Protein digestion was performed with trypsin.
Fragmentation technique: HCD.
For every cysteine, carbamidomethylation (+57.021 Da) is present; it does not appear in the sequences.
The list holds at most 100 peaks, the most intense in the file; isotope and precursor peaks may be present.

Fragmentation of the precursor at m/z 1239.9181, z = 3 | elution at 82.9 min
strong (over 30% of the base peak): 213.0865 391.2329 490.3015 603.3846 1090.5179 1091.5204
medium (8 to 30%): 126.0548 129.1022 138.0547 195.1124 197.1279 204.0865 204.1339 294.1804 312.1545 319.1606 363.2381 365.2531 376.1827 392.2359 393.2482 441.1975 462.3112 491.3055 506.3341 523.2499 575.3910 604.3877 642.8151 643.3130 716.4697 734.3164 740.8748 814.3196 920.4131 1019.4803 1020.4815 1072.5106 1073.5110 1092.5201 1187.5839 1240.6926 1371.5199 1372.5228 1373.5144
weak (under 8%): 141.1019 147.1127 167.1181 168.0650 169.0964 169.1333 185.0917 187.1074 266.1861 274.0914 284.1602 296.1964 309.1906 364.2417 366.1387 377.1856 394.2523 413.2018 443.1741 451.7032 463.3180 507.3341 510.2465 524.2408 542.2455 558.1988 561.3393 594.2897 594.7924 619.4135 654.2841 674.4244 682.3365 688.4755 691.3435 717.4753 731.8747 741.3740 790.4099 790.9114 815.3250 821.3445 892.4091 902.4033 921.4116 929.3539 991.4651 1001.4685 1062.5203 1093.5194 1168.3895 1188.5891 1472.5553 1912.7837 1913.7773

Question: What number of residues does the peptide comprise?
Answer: Number of residues: 35.

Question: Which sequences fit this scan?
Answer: KCSGTEASVVAPPPVVLLPDVETPSEEDCMFGN(deam)GK
Match probability: 99%
Next best: none

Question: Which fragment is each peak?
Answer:
129.10,y1-H2O
147.11,y1
187.11,y2-NH3
204.13,y2
294.18,internal PPV
296.20,internal PVV
312.15,internal PDV
319.16,y3
376.18,y4
377.19,y4 M+1
391.23,internal PPPV
392.24,internal PPPV M+1
393.25,internal PPVV
394.25,internal PPVV M+1
441.20,internal PDVE
443.17,internal PSEE
451.70,b9-H2O²⁺
490.30,internal PPPVV
491.31,internal PPPVV M+1
506.33,internal PPVVL
507.33,internal PPVVL M+1
510.25,b10²⁺
523.25,y5
542.25,internal PDVET
594.29,b12²⁺
594.79,b12²⁺ M+1
603.38,internal PPPVVL
604.39,internal PPPVVL M+1
619.41,internal PPVVLL
642.82,b13²⁺
643.31,b13²⁺ M+1
654.28,y6
682.34,b14-H2O²⁺
691.34,b14²⁺
731.87,b15-H2O²⁺
734.32,b7
740.87,b15²⁺
741.37,b15²⁺ M+1
790.41,b16²⁺
790.91,b16²⁺ M+1
814.32,y7
815.33,y7 M+1
821.34,b8
902.40,b9-H2O
920.41,b9
921.41,b9 M+1
929.35,y8
1001.47,b10-H2O
1019.48,b10
1020.48,b10 M+1
1062.52,a11
1072.51,b11-H2O
1073.51,b11-H2O M+1
1090.52,b11
1091.52,b11 M+1
1092.52,b11 M+2
1093.52,b11 M+3
1371.52,y12
1372.52,y12 M+1
1373.51,y12 M+2
1472.56,y13